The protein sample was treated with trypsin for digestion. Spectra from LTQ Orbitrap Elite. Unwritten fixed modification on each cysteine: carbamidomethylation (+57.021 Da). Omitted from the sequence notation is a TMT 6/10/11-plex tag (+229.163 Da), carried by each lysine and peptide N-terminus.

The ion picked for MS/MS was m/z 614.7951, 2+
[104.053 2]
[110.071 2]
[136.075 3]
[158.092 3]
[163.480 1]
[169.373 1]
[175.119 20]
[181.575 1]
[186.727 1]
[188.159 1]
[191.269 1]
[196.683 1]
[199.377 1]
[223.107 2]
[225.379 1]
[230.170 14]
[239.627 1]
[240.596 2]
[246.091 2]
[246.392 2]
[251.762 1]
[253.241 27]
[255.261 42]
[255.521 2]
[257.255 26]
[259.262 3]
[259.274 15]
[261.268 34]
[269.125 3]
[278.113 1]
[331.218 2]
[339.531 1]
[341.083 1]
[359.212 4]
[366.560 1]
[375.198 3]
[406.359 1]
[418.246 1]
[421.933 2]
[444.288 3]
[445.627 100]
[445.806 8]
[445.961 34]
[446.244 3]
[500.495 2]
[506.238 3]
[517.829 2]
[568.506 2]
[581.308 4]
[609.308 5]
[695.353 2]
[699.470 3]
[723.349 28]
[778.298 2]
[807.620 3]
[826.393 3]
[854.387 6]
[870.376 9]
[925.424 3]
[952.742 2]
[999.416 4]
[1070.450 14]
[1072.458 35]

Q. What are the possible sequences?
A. ESYNMAER (0.99)

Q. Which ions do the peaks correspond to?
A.
- immonium M, 104.053
- immonium Y, 136.075
- y1-NH3, 158.092
- y1, 175.119
- tag ion, 230.170
- a1, 331.218
- b1, 359.212
- y3, 375.198
- a2, 418.246
- b2, 446.244
- y4, 506.238
- a3, 581.308
- b3, 609.308
- a4, 695.353
- b4, 723.349
- a5, 826.393
- b5, 854.387
- y7, 870.376
- b6, 925.424

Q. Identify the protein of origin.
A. Myosin heavy chain (MHC, Q9U0S7), residues 1433 to 1440; number of other genes with the same peptide: 1.

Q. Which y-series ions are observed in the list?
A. y1, y3, y4 and y7.

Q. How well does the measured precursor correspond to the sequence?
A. Compared with the calculated m/z (614.7951), the error amounts to 0.0 ppm.

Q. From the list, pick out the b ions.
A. b1, b2, b3, b4, b5 and b6.